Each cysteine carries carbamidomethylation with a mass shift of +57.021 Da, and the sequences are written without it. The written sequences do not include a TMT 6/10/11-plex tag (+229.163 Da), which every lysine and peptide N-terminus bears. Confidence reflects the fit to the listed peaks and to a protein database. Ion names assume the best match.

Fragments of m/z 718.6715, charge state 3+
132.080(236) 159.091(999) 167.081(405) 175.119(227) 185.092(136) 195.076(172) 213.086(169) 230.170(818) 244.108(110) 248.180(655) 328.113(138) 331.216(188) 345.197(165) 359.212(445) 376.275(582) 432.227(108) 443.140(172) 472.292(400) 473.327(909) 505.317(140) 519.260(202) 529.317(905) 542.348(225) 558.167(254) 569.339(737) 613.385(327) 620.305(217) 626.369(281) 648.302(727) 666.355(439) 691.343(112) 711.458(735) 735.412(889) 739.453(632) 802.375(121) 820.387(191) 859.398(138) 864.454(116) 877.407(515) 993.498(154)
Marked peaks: 473.327 is y2 | 529.317 is b3 | 230.170 is intact tag | 711.458 is a5 | 739.453 is b5 | 376.275 is y1 | 359.212 is b1 | 472.292 is b2 | 613.385 is y4-H3PO4 | 626.369 is b4 | 558.167 is PDDDD internal | 542.348 is y3-H3PO4 | 331.216 is a1 | 443.140 is PDDD internal | 328.113 is PDD internal
Peptide call: ELGPLPDDDDM[Oxidation]AS[Phospho]PK
Chance of being right: 99%
Mods: oxidation on M11 and phosphorylation on S13; Error: -3.6 ppm; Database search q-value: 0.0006; From protein: Protein polybromo-1 (PBRM1, Q86U86); Residues: 624-638; Taxon: Homo sapiens; Observed mass: 2152.993 Da; Residues whose order the peaks leave open: P6-S13

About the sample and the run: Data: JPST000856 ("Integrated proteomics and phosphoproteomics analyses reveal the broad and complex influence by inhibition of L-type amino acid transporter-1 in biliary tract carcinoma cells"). The sample was sourced from Homo sapiens. Sample details: strain: KKU-100; material: biliary tract cancer cells; extract: IMAC phosphopeptide enrichment. The peptides result from digestion with trypsin. Source instrument: Q Exactive.